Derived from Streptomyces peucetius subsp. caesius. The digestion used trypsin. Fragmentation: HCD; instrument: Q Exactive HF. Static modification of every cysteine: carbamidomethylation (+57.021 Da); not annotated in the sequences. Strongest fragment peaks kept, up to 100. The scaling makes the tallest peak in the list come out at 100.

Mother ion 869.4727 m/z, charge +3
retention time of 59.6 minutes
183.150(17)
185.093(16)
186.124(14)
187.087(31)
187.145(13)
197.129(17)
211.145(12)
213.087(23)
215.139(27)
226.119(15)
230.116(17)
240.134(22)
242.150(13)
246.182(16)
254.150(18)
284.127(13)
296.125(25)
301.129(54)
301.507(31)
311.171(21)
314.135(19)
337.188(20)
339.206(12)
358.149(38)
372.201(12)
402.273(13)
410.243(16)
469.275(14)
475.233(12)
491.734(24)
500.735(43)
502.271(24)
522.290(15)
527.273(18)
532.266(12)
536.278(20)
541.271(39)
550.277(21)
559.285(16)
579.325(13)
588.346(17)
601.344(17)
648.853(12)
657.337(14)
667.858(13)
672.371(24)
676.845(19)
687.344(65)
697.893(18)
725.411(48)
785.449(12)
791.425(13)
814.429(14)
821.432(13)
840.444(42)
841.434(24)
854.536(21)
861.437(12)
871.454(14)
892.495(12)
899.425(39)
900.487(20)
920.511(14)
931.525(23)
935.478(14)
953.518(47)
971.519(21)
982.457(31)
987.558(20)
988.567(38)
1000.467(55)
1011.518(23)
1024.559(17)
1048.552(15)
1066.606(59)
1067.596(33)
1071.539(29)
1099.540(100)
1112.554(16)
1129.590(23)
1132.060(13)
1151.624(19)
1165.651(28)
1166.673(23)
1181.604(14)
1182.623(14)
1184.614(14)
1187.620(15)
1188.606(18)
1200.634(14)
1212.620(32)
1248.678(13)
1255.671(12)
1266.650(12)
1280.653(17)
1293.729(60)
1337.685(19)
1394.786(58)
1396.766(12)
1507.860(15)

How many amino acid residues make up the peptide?
Residue count: 25.

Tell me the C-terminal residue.
Lysine (K).

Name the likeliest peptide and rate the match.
{"TTRAEGAPDTVITGAVILDHWGVVK": 0.99}

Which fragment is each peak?
  185.093 b2-H2O
  187.145 internal IT-CO
  197.129 internal IT-H2O
  213.087 internal PD
  215.139 internal IT
  226.119 internal GAP
  230.116 internal TGA
  246.182 y2
  284.127 internal APD
  296.125 internal PDT-H2O
  314.135 internal PDT
  402.273 y4
  491.734 b10-H2O^2+
  500.735 b10^2+
  541.271 b5-H2O
  550.277 b11^2+
  559.285 b5
  588.346 y5
  657.337 b13^2+
  676.845 b14-H2O^2+
  687.344 b7
  697.893 y13^2+
  725.411 y6
  840.444 y7
  899.425 b9
  953.518 y8
  982.457 b10-H2O
  1000.467 b10
  1024.559 y20^2+
  1066.606 y9
  1071.539 a11
  1099.540 b11
  1212.620 b12
  1293.729 y12
  1394.786 y13
  1507.860 y14